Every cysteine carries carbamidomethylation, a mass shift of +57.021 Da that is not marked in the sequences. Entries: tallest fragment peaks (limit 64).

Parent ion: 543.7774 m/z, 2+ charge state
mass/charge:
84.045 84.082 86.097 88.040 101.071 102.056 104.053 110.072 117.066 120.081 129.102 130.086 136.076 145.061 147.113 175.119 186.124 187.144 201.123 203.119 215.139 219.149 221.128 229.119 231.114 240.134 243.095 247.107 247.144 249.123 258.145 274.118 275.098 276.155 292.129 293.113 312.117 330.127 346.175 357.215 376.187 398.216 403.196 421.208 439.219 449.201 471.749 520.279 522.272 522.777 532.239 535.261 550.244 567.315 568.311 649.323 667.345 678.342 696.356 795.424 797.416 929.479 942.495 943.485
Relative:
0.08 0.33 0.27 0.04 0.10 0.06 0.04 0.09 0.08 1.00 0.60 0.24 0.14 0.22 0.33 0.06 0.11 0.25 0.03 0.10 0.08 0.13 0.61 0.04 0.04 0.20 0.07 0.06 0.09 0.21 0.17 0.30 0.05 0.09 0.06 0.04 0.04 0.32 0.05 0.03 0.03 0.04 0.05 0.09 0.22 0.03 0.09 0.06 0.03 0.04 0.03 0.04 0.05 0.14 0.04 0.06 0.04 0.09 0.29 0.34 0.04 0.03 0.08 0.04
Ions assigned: y1 147.113; y2 276.155; y3 439.219; y4 567.315; y5 696.356; y6 795.424; y6++ 398.216; y7 942.495; y7++ 471.749; b1 145.061; b2 292.129; y1-H2O 129.102; y1-NH3 130.086; y2-H2O 258.145; y3-H2O 421.208; y5-H2O 678.342; b2-H2O 274.118; a1 117.066; precursor-NH3++ 535.261; int(VE-CO) 201.123; int(FV-CO) 219.149; int(VE) 229.119; int(FV) 247.144; int(YE) 293.113; int(VEK) 357.215; int(FVE) 376.187; int(VEKY) 520.279; imm(E-H2O) 84.045; imm(K-NH3) 84.082; imm(E) 102.056; imm(F) 120.081; imm(Y) 136.076
Putative peptide: (+43.01)-TFVEKYEK
Match confidence: very strong
Modified residues: carbamylation on the N-terminus; Mass error: +0.8 ppm; Matched intensity: 63%; Protein match: Hsp90 co-chaperone Cdc37 (CDC37, Q16543); Position in protein: 150-157; Residues whose order the peaks leave open: none

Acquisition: The sample was taken from Homo sapiens. Sample conditions: material: lung tissue; clinical group: lung squamous cell carcinoma tumor; method: label-free LC-MS/MS, Q Exactive, basic reversed-phase fractionation; fraction: bRPLC fraction 02. Digestion of the proteins employed trypsin. Ions fragmented via HCD.